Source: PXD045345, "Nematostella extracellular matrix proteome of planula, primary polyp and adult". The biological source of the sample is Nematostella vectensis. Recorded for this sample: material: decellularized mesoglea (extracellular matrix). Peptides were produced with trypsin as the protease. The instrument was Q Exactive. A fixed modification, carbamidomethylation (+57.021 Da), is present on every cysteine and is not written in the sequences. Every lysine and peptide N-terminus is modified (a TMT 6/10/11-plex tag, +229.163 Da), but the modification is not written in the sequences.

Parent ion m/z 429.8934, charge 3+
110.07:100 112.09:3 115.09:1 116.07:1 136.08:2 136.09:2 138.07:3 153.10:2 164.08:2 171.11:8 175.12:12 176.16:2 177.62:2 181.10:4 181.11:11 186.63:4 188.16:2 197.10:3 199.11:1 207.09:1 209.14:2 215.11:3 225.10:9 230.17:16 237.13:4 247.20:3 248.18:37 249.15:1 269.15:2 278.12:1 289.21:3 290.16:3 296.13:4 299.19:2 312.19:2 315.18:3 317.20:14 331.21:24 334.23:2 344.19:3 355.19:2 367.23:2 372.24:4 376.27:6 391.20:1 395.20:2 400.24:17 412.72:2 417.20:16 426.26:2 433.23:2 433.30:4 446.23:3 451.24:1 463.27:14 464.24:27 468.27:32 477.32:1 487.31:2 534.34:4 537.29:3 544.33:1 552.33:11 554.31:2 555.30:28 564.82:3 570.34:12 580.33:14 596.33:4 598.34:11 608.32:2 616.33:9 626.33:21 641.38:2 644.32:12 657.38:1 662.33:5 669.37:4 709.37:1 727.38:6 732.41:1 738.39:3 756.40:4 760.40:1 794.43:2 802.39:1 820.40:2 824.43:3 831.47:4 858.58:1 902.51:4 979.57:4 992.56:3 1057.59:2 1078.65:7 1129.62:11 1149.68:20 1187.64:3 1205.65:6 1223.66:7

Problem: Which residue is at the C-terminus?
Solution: Arginine [R].

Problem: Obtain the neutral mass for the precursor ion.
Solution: 1286.658 Da, calculated as (m/z − 1.00728) × 3.

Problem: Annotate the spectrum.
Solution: imm. H (110.07), y4 (468.27), y5 (555.30), b2 (464.24), y3 (331.21), y6 (626.33), b2-CH4SO (400.24), cleaved tag (230.17), b1 (317.20), y1 (175.12), b4-H2O (644.32), b4-CH4SO (598.34), int. SH (225.10), int. PT-CO (171.11), y7 (727.38), b4 (662.33), b5-CH4SO (669.37), int. ASH (296.13), int. HV (237.13), b6-CH4SO (756.40), int. PT-H2O (181.10), a1 (289.21), imm. R-NH3 (112.09), int. SH-CO (197.10), y5-H2O (537.29), y8 (824.43), b2-H2O (446.23), y2-NH3 (215.11), y6-H2O (608.32), int. HV-CO (209.14), b6 (820.40), y8 2+ (412.72), int. ASHV (395.20), y5-H2O 2+ (269.15), y7-H2O 2+ (355.19), y7-H2O (709.37), int. SH-H2O (207.09), y4-NH3 (451.24), int. ASH-H2O (278.12), b6-H2O (802.39), int. PT (199.11)

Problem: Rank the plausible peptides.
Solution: SM[+15.9949]PTASHVGR
Confidence: 99%
Other contenders: none close